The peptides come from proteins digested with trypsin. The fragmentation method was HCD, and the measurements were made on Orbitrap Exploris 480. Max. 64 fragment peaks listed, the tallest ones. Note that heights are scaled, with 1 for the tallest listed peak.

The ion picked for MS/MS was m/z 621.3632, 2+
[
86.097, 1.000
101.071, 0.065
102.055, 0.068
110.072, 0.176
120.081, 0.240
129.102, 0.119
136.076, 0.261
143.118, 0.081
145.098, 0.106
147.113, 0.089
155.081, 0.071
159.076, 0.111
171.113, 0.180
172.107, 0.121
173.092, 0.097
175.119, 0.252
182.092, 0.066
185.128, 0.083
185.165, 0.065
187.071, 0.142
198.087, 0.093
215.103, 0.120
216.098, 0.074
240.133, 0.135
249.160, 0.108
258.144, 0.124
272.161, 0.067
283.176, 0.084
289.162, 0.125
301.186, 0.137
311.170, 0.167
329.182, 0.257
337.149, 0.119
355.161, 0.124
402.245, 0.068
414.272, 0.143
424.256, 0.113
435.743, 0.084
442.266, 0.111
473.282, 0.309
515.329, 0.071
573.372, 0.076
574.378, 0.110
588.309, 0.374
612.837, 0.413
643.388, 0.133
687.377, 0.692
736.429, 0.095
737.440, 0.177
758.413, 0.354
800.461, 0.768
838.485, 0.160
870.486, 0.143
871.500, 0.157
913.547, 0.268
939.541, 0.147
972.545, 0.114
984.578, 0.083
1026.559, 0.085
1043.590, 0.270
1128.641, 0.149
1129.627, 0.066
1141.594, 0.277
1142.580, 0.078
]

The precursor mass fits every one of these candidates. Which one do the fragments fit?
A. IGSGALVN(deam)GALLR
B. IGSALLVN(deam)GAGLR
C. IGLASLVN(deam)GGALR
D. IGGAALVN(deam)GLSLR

Final answer: B, IGSALLVN(deam)GAGLR.

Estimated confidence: 0.98
Identified fragments:
mz,ion
175.119,y1 +R
473.282,y5
588.309,y6 +N(deam)
687.377,y7 +V
800.461,y8 +L
913.547,y9 +L
984.578,y10 +A
1128.641,y12 +GS
171.113,b2 +IG
258.144,b3 +S
329.182,b4 +A
442.266,b5 +L
240.133,b3-H2O
311.170,b4-H2O
424.256,b5-H2O
143.118,a2
301.186,a4
414.272,a5
159.076,internal-SA
185.128,internal-AL
198.087,internal-GSA-H2O
215.103,internal-VN(deam)
216.098,internal-GSA
272.161,internal-SAL
86.097,imm. L/I